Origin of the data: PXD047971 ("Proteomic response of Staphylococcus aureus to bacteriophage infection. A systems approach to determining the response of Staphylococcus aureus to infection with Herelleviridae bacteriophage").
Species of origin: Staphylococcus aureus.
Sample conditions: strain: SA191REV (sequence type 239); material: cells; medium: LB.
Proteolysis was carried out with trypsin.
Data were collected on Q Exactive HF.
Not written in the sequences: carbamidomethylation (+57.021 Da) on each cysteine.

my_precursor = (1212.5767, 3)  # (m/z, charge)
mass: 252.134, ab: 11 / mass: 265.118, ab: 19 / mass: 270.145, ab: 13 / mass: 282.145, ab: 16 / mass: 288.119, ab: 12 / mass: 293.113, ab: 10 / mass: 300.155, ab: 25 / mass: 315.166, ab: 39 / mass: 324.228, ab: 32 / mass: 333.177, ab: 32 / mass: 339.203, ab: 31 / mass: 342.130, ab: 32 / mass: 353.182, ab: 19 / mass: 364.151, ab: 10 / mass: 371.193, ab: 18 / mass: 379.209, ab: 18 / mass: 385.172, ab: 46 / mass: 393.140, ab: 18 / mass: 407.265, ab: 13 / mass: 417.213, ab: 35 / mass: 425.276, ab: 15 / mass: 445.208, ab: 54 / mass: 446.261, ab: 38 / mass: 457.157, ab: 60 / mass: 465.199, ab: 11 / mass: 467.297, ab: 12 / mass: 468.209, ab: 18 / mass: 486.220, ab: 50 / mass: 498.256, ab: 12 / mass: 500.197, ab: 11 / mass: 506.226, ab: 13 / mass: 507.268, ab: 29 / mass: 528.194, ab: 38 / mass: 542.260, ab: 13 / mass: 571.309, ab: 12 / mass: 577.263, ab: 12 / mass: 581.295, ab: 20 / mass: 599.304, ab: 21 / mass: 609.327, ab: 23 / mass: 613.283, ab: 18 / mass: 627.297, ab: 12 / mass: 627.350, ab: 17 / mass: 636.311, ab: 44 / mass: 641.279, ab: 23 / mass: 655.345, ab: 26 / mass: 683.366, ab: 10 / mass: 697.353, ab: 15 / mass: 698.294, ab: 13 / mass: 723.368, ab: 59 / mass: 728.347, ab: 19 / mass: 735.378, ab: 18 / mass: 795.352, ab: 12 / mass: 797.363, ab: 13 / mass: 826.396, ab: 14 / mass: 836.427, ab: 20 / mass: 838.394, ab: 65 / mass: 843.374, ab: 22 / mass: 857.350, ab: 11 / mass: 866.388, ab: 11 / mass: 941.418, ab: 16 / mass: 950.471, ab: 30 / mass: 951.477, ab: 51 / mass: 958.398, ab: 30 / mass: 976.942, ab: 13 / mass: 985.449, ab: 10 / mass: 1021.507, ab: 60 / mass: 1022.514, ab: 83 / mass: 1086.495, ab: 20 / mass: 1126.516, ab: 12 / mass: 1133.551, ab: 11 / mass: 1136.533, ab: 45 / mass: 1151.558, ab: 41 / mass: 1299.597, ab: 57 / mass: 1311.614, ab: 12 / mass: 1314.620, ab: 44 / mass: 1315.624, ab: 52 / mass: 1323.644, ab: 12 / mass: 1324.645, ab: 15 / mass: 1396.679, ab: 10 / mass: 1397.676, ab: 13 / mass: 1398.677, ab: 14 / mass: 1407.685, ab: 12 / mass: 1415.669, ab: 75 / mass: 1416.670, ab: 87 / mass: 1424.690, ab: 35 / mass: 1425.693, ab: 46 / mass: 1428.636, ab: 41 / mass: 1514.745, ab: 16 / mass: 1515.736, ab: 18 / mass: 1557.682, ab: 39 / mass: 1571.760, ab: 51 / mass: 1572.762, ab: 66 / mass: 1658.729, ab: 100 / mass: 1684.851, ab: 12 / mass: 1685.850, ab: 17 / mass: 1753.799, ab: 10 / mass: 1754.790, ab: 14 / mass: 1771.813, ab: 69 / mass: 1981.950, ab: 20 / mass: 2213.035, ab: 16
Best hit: TPTADLEDDKPQLPDEDALGVTYEAIDNYLEGK
Confidence: 99%
Other contenders: none
Calculated monoisotopic mass: 3634.7050 Da; Bonds covered: 23 of 32; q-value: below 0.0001; Organism: Staphylococcus aureus; Neutral mass: 3634.708 Da; Residues the ladder does not order: T1-T3, P11-Q12, P14-A18, E31-K33
Explained peaks: y3 333.177, y4 446.261, y5 609.327, y6 723.368, y7 838.394, y8 951.477, y9 1022.514, y10 1151.558, y11 1314.620, y12 1415.669, y13 1514.745, y14 1571.760, y15 1684.851, b3 300.155, b4 371.193, b5 486.220, b6 599.304, b7 728.347, b8 843.374, b9 958.398, b10 1086.495, b12 1311.614, b13 1424.690, y3-H2O 315.166, y10-H2O 1133.551, y18-H2O 1981.950, b3-H2O 282.145, b4-H2O 353.182, b5-H2O 468.209, b6-H2O 581.295, a6 571.309, internal PTA-H2O 252.134, internal PTA 270.145, internal TAD 288.119, internal PQL 339.203, internal PDE 342.130, internal YEA 364.151, internal PTAD 385.172, internal DNY 393.140, internal PDED 457.157, internal TYEA 465.199, internal KPQL 467.297, internal PTADL 498.256, internal IDNY 506.226, internal PDEDA 528.194, internal PTADLE 627.297, internal PDEDAL 641.279, y11 M+1 1315.624, y12 M+1 1416.670, b13 M+1 1425.693, y13 M+1 1515.736, y14 M+1 1572.762, y15 M+1 1685.850